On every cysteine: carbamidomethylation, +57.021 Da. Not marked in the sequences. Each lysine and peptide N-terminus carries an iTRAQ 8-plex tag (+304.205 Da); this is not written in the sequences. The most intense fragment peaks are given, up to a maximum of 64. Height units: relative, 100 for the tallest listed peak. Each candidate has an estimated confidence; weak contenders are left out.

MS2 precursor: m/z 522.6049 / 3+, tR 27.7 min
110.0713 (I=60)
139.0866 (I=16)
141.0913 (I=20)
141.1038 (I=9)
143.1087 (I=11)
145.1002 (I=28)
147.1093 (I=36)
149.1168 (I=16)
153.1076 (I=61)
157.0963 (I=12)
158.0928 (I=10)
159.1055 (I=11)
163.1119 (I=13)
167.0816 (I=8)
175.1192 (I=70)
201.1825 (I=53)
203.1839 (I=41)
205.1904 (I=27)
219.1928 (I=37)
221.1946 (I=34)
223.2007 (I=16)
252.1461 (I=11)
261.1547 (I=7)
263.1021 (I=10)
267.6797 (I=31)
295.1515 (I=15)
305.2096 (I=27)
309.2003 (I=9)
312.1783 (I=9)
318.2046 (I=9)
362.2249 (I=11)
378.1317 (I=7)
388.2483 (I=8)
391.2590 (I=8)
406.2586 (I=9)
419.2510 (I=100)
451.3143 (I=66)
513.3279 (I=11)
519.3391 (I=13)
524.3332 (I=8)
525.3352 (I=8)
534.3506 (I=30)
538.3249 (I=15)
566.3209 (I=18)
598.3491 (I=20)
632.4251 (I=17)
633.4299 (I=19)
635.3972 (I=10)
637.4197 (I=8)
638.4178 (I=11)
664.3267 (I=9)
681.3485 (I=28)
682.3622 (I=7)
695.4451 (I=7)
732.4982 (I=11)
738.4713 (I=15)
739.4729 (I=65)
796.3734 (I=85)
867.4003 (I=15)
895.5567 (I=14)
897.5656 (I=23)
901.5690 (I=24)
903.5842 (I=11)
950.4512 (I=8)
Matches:
  NFDDATM(+15.99)K | 99%
Modifications: oxidation on M7
Chemical formula: C53[13C]14H108N16[15N]2O22S
Mass error: -5.6 ppm
Share of listed intensity explained: 31%
Bond coverage: 7 of 7
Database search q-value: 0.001
Precursor neutral mass: 1564.793 Da
Order not fixed by the main ion series: none
Peak annotations:
419.2510,b1
796.3734,b4
451.3143,y1
534.3506,y2-CH4SO
681.3485,b3
305.2096,intact tag
598.3491,y2
566.3209,b2
867.4003,b5
538.3249,a2
635.3972,y3-CH4SO
664.3267,b3-NH3
391.2590,a1
950.4512,b6-H2O
682.3622,y3-NH3

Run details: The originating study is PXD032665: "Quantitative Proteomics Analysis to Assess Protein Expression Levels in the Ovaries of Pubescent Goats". The sample was prepared from Capra hircus. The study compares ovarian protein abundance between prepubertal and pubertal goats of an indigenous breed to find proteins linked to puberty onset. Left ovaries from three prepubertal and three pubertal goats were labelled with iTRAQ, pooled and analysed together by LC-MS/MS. Experimental condition: strain: Anhui white goat; material: ovary; itraq mix: prepubertal and pubertal ovaries. The sample was digested using trypsin. Instrument: Q Exactive HF.